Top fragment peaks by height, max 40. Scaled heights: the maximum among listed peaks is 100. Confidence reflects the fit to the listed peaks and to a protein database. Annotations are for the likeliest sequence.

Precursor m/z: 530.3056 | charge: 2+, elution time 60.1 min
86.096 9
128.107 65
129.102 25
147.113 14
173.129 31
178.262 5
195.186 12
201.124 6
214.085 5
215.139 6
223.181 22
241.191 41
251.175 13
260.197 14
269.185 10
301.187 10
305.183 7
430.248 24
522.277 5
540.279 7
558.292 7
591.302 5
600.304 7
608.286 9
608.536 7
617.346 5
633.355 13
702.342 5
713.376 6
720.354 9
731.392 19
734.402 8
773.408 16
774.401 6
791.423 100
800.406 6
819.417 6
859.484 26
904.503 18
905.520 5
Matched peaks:
86.096  L/I immonium
129.102  y1-18
147.113  y1
173.129  a2
201.124  b2
260.197  y2
430.248  y7^2
540.279  b5-18
558.292  b5
617.346  y5
713.376  y6-18
731.392  y6
800.406  b7
859.484  y7
Proposed peptide: SIKNDIEIK
Match probability: 99%
Next best: none found
Mods: none; Formula: C46H82N12O16; Calculated mass: 1058.5972 Da; Precursor neutral mass: 1058.597 Da; Order not shown by the fragments: S1-I2, I6-E7

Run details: Sample details: organism: Saccharomyces cerevisiae. Proteolysis: trypsin. Method used for fragmentation: HCD.